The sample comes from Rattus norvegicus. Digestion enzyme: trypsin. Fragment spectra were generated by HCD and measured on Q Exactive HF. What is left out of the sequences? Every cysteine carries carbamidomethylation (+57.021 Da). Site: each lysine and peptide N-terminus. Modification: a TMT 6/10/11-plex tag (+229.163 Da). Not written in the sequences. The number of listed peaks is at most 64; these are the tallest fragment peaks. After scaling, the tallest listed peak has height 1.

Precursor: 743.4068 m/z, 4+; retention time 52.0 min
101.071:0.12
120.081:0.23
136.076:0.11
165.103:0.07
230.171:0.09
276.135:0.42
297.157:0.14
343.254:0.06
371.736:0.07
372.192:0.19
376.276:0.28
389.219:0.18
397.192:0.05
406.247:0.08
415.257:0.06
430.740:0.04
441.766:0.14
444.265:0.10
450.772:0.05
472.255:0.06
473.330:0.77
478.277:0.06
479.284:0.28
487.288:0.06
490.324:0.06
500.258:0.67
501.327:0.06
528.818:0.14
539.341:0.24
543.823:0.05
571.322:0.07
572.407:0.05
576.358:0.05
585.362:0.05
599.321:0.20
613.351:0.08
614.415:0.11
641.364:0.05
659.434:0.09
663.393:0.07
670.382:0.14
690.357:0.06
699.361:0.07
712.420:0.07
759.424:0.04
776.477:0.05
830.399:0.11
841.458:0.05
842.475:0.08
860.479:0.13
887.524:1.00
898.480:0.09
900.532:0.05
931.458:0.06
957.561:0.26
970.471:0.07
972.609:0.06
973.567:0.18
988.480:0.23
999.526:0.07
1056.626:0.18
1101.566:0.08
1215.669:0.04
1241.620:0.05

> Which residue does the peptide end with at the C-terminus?
Lysine [K].

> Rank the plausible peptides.
ISALQSAGVIVSMSPAQLGTCMYK, confident

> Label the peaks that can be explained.
* 376.276 = y1
* 539.341 = y2
* 670.382 = y3
* 931.458 = y5
* 988.480 = y6
* 1101.566 = y7
* 699.361 = y10²⁺
* 343.254 = b1
* 501.327 = b3
* 614.415 = b4
* 900.532 = b7
* 957.561 = b8
* 1056.626 = b9
* 970.471 = y6-H2O
* 690.357 = y10-H2O²⁺
* 473.330 = a3
* 297.157 = internal PAQ
* 101.071 = Imm-Q
* 136.076 = Imm-Y
* 230.171 = whole tag

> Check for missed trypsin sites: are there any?
No site was missed.

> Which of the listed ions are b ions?
b1, b3, b4, b7, b8 and b9.